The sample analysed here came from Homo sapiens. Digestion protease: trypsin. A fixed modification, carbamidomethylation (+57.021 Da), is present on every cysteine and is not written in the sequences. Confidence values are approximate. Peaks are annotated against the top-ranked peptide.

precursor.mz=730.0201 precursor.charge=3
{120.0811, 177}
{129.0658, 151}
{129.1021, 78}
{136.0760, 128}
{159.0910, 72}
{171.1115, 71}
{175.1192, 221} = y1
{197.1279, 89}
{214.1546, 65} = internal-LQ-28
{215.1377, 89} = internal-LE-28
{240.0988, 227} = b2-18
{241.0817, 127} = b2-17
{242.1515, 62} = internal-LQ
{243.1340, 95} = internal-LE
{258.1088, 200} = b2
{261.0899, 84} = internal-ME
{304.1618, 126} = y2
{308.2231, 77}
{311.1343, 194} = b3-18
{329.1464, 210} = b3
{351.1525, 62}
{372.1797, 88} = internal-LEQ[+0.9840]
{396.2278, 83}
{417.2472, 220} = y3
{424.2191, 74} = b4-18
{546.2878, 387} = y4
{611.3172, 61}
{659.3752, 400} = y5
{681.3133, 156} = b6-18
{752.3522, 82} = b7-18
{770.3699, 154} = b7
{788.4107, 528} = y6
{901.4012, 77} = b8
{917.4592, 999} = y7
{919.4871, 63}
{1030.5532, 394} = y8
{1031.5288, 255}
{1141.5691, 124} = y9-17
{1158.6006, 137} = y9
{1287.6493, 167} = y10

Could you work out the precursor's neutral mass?
That works out to 2187.038 Da: (m/z − 1.00728) × 3.

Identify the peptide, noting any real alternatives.
EQALQEAMEQLEQ[+0.9840]LELER (99%)

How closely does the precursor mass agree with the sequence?
The expected m/z is 730.0195, making the error +0.9 ppm.

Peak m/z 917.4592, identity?
The peak at m/z 917.4592 is assigned to y7, which represents the last 7 residues (EQLELER), charge 1+.